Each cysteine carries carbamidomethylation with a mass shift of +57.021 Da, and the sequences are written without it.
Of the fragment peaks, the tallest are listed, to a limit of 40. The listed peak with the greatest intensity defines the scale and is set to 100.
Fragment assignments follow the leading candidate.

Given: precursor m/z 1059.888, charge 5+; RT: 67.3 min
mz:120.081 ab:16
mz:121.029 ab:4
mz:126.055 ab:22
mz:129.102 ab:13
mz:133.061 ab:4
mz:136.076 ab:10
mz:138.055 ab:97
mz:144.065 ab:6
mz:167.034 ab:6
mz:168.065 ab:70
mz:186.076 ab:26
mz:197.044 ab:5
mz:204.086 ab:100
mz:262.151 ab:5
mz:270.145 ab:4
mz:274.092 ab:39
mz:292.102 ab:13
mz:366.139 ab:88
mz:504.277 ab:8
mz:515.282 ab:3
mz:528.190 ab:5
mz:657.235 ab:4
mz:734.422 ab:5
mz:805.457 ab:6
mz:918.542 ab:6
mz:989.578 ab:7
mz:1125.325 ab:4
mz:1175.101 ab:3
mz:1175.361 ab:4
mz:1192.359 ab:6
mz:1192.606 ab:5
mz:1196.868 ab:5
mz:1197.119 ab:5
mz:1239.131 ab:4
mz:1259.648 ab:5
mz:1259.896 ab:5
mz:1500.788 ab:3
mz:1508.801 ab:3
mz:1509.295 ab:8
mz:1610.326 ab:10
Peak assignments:
| m/z | ion |
|---|---|
| 120.081 | immonium F |
| 136.076 | immonium Y |
| 138.055 | HexNAc fragment |
| 144.065 | HexNAc fragment |
| 168.065 | HexNAc-2H2O |
| 186.076 | HexNAc-H2O |
| 204.086 | HexNAc |
| 262.151 | y2 |
| 274.092 | NeuAc-H2O |
| 292.102 | NeuAc |
| 366.139 | HexHexNAc |
| 504.277 | y4 |
| 528.190 | Hex2HexNAc |
| 657.235 | HexHexNAcNeuAc |
| 734.422 | b7 |
| 805.457 | b8 |
| 918.542 | b9 |
| 989.578 | b10 |
| 1508.801 | Y0²⁺ |
| 1509.295 | Y0²⁺ isotope |
| 1610.326 | Y1²⁺ |
Top hit: VVHAVEVALATFNAESN(HexNAc5Hex6NeuAc1)GSYLQLVEISR [probable]
Modifications: an N-glycan of composition HexNAc5Hex6NeuAc1 on N17
Calculated monoisotopic mass: 5294.3758 Da
Intensity explained: 83%
Bond coverage: 6 of 27
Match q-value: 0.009
From protein: Alpha-2-HS-glycoprotein (AHSG, P12763)

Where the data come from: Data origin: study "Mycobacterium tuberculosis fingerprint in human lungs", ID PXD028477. Species listed for the study: Homo sapiens and Mycobacterium tuberculosis H37Rv. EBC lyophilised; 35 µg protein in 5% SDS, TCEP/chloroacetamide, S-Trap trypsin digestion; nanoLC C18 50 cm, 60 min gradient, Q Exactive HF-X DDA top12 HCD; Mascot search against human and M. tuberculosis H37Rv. The sample: material: exhaled breath condensate; extract: total protein, trypsin digest. Enzymatic digestion was performed using trypsin. Instrument: Q Exactive HF-X.